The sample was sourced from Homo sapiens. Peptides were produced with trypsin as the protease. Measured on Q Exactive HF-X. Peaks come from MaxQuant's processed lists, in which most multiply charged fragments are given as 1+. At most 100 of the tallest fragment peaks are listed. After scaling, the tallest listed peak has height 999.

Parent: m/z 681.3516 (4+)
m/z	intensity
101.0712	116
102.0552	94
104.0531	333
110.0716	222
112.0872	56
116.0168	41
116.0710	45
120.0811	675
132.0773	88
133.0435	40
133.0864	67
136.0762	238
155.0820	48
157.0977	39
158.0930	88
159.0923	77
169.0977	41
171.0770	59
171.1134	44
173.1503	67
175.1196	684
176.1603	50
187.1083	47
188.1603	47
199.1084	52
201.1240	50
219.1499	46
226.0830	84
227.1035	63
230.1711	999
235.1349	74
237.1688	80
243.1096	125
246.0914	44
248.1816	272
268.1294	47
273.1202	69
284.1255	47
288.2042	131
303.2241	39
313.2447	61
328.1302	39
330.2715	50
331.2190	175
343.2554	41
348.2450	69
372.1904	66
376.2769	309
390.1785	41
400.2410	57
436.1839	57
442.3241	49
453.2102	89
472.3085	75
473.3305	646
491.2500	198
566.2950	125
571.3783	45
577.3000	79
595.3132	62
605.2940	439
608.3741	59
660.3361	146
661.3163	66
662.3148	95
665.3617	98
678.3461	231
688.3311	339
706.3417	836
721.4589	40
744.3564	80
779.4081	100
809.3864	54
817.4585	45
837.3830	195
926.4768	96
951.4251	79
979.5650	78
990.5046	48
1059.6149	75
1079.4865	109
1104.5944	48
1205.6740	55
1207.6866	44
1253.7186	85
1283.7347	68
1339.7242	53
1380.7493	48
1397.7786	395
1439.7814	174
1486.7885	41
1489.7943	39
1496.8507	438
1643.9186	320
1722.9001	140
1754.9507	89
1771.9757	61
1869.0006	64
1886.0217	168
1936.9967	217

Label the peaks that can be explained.
175.1196 is y1 +R, 453.2102 is y3 +YD, 566.2950 is y4 +L, 665.3617 is y5 +V, 779.4081 is y6 +N, 926.4768 is y7 +F, 1283.7347 is y8 +K[TMT6plex], 1397.7786 is y9 +N, 1496.8507 is y10 +V, 1643.9186 is y11 +F, 1771.9757 is y12 +Q, 1886.0217 is y13 +N, 331.2190 is b1 +[TMT6plex]-T, 491.2500 is b2 +C[Carbamidomethyl], 605.2940 is b3 +N, 706.3417 is b4 +T, 837.3830 is b5 +M, 951.4251 is b6 +N, 1079.4865 is b7 +Q, 158.0930 is y1-NH3, 273.1202 is y2-NH3, 436.1839 is y3-NH3, 1380.7493 is y9-NH3, 1754.9507 is y12-NH3, 1869.0006 is y13-NH3, 688.3311 is b4-H2O, 303.2241 is a1, 577.3000 is a3, 678.3461 is a4, 809.3864 is a5, 243.1096 is internal NQ, 246.0914 is internal MN, 390.1785 is internal NQF, 472.3085 is internal NK[TMT6plex], 571.3783 is internal VNK[TMT6plex], 101.0712 is immonium Q, 104.0531 is immonium M, 112.0872 is immonium R-NH3, 120.0811 is immonium F, 133.0435 is immonium C(cam), 136.0762 is immonium Y, 230.1711 is whole tag

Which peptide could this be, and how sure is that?
[TMT6plex]-TC[Carbamidomethyl]NTMNQFVNK[TMT6plex]FNVLYDR, probability 0.99